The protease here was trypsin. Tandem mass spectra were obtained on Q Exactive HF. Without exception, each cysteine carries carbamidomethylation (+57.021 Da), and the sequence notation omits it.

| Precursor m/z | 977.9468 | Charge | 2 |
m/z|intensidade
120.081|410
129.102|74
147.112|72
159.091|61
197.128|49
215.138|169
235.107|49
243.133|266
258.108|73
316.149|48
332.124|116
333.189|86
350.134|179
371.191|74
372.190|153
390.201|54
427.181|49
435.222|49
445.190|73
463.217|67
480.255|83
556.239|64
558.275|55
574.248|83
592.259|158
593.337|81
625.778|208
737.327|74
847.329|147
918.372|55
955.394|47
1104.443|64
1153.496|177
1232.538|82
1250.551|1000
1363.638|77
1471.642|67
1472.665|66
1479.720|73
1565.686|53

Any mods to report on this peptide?
No modification to report.

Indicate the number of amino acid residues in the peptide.
The peptide has 17 residues.

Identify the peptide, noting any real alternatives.
ELFSDLPPTSMSMDAWK
ID confidence: confident, 99%

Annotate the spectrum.
120.081 immonium F; 129.102 y1-H2O; 147.112 y1; 159.091 immonium W; 215.138 a2; 235.107 FS internal; 243.133 b2; 316.149 SDL internal; 332.124 FSD-H2O internal; 333.189 y2; 350.134 FSD internal; 372.190 b3-H2O; 390.201 b3; 463.217 LFSD internal; 574.248 b5-H2O; 592.259 b5; 625.778 y11^2+; 737.327 y6; 955.394 y8; 1153.496 y10; 1232.538 y11-H2O; 1250.551 y11; 1363.638 y12; 1565.686 y14

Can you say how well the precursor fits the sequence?
Computed m/z 977.9499, giving -3.2 ppm error.